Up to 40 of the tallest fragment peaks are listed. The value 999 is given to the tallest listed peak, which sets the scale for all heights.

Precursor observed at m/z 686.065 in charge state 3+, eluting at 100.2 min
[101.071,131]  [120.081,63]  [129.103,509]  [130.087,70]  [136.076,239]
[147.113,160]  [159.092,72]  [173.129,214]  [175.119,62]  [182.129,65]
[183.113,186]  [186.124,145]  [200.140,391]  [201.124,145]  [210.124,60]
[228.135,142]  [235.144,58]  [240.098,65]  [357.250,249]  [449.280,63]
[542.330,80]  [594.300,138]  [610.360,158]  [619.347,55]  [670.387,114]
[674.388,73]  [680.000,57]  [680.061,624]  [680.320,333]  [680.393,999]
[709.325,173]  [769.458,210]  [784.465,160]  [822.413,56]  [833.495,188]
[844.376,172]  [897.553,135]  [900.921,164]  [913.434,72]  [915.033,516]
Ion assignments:
y1 +K 147.11
y3 +PI 357.25
y5 +GQ 542.33
y7 +NL 769.46
y8 +K 897.55
y8^2 449.28
y15^2 833.50
y16^2 +Y 915.03
y16^3 610.36
b2 +QV 228.14
y1-H2O 129.10
y1-NH3 130.09
b2-H2O 210.12
a1 101.07
a2 200.14
parent-H2O^3 680.06
parent-NH3^3 680.39
imm Y 136.08
First choice: QVYVDKLAELKNLGQPIK
Estimated confidence: very likely
Mods: none | Chemical formula: C94H158N24O27 | Cleavages seen: 7 of 17 | From protein: Heat shock 70 kDa protein 4 (HSPA4, P34932) | Organism: Homo sapiens

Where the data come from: Species: Homo sapiens. The sample: strain: K562; material: cytoplasmic fraction; extract: total protein; method: nanoLC-MS/MS Q Exactive Plus, data-dependent; fraction: unfractionated. The peptides come from proteins digested with trypsin. Method used for fragmentation: HCD.